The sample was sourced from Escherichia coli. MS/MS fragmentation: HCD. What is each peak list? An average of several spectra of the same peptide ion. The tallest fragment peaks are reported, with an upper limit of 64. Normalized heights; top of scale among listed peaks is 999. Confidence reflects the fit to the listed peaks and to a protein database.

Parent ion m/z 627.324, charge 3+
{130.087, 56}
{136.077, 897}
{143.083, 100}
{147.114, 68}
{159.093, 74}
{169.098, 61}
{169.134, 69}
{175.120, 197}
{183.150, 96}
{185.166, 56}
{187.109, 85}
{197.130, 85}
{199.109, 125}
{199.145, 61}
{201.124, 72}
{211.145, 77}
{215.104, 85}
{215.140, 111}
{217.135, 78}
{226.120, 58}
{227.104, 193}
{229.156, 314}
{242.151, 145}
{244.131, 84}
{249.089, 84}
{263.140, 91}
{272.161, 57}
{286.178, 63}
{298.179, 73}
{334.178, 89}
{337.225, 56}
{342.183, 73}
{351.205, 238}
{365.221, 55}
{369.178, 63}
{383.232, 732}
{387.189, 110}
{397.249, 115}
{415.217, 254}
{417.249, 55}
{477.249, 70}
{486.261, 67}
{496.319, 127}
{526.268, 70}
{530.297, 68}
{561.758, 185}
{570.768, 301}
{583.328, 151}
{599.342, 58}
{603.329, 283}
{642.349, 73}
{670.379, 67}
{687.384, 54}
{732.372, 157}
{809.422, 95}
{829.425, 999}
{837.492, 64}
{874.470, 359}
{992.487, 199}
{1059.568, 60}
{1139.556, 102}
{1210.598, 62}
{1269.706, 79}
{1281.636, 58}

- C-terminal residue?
  R = arginine.

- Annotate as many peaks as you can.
  y1 +R: 175.120
y3 +LE: 417.249
y4 +W: 603.329
y5 +E: 732.372
y6 +P: 829.425
y6^2: 415.217
y7 +Y: 992.487
y8 +F: 1139.556
y9 +A: 1210.598
y10 +A: 1281.636
b2 +VD: 215.104
b4 +TA: 387.189
b5 +V: 486.261
b6 +I: 599.342
b7 +A: 670.379
b4-H2O: 369.178
a2: 187.109
AA internal: 143.083
PE-CO internal: 199.109
PE internal: 227.104
TAV internal: 272.161
PEWL internal: 526.268
imm(Y): 136.077
imm(W): 159.093

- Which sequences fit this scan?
  VDTAVIAAFYPEWLER
Chance of being right: 99%
Not ruled out: none